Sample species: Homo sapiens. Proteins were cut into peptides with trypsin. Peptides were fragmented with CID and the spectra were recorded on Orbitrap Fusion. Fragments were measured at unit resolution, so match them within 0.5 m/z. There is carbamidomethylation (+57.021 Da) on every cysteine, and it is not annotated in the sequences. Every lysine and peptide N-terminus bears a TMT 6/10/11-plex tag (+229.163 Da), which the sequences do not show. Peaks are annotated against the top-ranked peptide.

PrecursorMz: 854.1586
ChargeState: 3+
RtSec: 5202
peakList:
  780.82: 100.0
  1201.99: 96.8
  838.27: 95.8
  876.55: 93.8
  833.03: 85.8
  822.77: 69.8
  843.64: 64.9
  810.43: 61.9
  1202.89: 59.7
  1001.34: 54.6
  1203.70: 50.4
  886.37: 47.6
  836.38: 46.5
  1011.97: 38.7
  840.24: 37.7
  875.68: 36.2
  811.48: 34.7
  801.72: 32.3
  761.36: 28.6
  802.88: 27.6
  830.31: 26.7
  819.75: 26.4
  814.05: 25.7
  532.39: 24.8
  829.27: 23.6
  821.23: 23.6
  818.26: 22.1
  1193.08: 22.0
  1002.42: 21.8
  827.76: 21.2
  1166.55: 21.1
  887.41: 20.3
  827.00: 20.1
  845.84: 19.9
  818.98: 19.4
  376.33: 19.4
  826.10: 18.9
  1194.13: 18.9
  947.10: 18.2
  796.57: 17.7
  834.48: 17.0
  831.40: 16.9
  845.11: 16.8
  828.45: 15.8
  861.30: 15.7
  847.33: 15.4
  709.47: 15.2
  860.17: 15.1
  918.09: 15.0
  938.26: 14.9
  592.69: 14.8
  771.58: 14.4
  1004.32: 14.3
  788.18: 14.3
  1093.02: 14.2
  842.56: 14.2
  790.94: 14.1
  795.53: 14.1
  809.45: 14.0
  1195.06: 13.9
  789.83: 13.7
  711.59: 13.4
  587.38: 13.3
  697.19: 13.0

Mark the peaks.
{"376.33": "y(1)", "587.38": "b(1)", "709.47": "y(3)", "761.36": "b(7)^2", "771.58": "b(3) or y(8)-H2O^2", "780.82": "y(8)^2", "810.43": "y(4)", "811.48": "y(4) isotope", "818.26": "b(8)^2", "838.27": "y(9)^2", "875.68": "b(9)^2", "886.37": "b(4)", "887.41": "b(4) isotope", "1001.34": "b(5)", "1002.42": "b(5) isotope", "1093.02": "b(12)^2"}

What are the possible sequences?
KIADDKYNDTFWK
Chance of being right: 0.99

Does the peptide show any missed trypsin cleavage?
2 found, after K1 and K6.

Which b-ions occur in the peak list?
b1, b4, b5, b7, b8, b9 and b12.

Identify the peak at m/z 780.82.
Ion y(8)^2 is the peak at m/z 780.82: the last 8 residues (KYNDTFWK), charge 2+.